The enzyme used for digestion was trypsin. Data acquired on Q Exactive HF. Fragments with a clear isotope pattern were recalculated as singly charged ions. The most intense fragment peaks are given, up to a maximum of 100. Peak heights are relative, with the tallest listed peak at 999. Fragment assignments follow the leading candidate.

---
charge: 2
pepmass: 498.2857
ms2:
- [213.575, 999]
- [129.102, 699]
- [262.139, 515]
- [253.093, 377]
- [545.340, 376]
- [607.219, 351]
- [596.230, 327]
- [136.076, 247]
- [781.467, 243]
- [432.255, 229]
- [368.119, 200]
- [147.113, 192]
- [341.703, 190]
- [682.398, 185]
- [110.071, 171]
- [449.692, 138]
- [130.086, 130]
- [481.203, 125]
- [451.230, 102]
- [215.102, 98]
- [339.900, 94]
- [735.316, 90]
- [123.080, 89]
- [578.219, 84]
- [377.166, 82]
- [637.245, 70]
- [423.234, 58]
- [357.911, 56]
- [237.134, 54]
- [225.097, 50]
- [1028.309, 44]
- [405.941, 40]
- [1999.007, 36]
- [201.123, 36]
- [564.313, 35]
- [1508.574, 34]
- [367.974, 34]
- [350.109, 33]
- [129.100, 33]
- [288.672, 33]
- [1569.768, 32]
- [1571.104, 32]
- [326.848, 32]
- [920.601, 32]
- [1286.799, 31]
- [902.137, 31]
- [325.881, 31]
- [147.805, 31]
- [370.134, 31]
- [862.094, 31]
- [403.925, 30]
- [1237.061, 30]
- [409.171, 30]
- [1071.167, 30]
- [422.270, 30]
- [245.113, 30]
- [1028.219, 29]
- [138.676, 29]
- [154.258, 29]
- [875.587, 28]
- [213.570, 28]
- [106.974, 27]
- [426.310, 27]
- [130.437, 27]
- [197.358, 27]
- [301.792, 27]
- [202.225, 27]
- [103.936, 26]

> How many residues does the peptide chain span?
It contains 9 residues.

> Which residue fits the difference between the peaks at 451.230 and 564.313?
For a gap of 113.083, the match is leucine or isoleucine (L/I), with residue mass 113.084.

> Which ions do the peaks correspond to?
y4 (432.26), y5 (545.34), y6 (682.40), y6 2+ (341.70), y7 (781.47), b2 (215.10), b4 (451.23), b5 (564.31), a4 (423.23), imm. H (110.07)

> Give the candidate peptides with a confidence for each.
VDVHLSVAR
Assignment confidence: very strong

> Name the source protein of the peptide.
Ribosome hibernation promotion factor (hpf, P74518), residues 38 to 46.

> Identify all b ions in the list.
b2, b4 and b5.